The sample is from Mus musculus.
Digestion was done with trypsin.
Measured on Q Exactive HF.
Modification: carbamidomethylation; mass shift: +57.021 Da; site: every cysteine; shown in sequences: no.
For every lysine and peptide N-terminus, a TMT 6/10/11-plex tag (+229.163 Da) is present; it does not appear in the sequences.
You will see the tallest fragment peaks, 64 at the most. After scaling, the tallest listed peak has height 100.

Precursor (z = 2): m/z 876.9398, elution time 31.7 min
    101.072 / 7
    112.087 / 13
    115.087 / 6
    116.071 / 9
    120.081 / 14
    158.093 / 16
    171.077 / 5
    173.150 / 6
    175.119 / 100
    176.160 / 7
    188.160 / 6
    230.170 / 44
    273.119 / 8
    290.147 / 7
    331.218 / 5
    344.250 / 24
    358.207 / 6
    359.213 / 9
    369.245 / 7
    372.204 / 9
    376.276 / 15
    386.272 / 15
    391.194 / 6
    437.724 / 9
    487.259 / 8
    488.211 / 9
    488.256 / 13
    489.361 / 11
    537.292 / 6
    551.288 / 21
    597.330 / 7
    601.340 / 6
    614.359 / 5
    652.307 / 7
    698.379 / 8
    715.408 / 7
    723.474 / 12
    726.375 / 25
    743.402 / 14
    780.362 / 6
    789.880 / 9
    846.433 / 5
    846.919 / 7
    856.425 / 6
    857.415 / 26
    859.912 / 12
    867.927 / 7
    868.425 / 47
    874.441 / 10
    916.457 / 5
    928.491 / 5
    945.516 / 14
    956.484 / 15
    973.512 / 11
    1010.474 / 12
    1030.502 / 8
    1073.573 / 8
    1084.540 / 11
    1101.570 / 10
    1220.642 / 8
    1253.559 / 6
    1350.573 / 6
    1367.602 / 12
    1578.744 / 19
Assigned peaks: y_1 175.119 | y_2 290.147 | y_3 391.194 | y_5 652.307 | y_6 780.362 | y_8 1010.474 | y_10 1253.559 | y_11 1367.602 | b_1 386.272 | b_3 614.359 | b_4 743.402 | b_5 874.441 | b_6 973.512 | b_6^2+ 487.259 | b_7 1101.570 | b_7^2+ 551.288 | b_11 1578.744 | b_11^2+ 789.880 | y_1-NH3 158.093 | y_2-NH3 273.119 | y_4-NH3 488.211 | y_11-NH3 1350.573 | b_3-NH3 597.330 | b_4-NH3 726.375 | b_5-H2O 856.425 | b_5-NH3 857.415 | b_6-NH3 956.484 | b_7-NH3 1084.540 | a_4 715.408 | a_6 945.516 | a_7 1073.573 | prec-H2O^2+ 867.927 | prec-NH3^2+ 868.425 | imm Q 101.072 | imm R-NH3 112.087 | imm F 120.081 | tag ion 230.170
Sequence: RNNEMVQFNTDR
Match confidence: near certain
Alternative assignments: n/a
PTMs: only the fixed ones; Monoisotopic mass: 1751.8576 Da; Error: +4.2 ppm; Matched intensity: 71%; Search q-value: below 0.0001; Species: Mus musculus; Neutral mass: 1751.865 Da; Order taken from the database: F8-N9